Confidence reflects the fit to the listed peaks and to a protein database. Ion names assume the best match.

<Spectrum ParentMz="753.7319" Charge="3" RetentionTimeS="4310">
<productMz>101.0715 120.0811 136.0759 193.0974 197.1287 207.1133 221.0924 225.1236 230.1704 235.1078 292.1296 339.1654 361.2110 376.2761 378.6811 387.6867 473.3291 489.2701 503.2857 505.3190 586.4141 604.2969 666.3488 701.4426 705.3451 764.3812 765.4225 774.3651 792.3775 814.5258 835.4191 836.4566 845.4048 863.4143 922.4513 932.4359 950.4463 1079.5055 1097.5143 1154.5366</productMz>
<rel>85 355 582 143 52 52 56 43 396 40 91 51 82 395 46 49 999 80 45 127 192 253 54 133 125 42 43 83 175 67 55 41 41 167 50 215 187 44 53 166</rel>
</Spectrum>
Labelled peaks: [(376.2761, "y1+ +K[+229.1629]"), (473.3291, "y2+ +P"), (586.4141, "y3+ +L"), (701.4426, "y4+ +D"), (814.5258, "y5+ +L"), (361.2110, "b1+ +[+229.1629]-M"), (489.2701, "b2+ +Q"), (604.2969, "b3+ +D"), (705.3451, "b4+ +T"), (792.3775, "b5+ +S"), (863.4143, "b6+ +A"), (950.4463, "b7+ +S"), (1097.5143, "b8+ +F"), (1154.5366, "b9+ +G"), (774.3651, "b5-H2O+"), (845.4048, "b6-H2O+"), (932.4359, "b7-H2O+"), (1079.5055, "b8-H2O+"), (764.3812, "a5+"), (835.4191, "a6+"), (922.4513, "a7+"), (193.0974, "int. GY-CO"), (207.1133, "int. SF-CO"), (221.0924, "int. GY"), (235.1078, "int. SF"), (292.1296, "int. YQ"), (101.0715, "Imm-Q"), (120.0811, "Imm-F"), (136.0759, "Imm-Y"), (230.1704, "tag ion")]
Matches:
1. [+229.1629]-MQDTSASFGYQLDLPK[+229.1629] [almost certain]
PTMs: a TMT 6/10/11-plex tag on the N-terminus and a TMT 6/10/11-plex tag on K16
Calculated mass: 2258.1659 Da
Precursor error: +3.5 ppm
Share of listed intensity explained: 91%
Protein match: Mitochondrial import receptor subunit TOM40 homolog (Tomm40, Q9QYA2)
Location: 294-309
Measured neutral mass: 2258.174 Da

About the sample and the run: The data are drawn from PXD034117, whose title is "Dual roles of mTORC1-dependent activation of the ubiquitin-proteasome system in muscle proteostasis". organism=Mus musculus. The sample: material: skeletal muscle. The protease used was trypsin. The mass spectrometer was Q Exactive HF.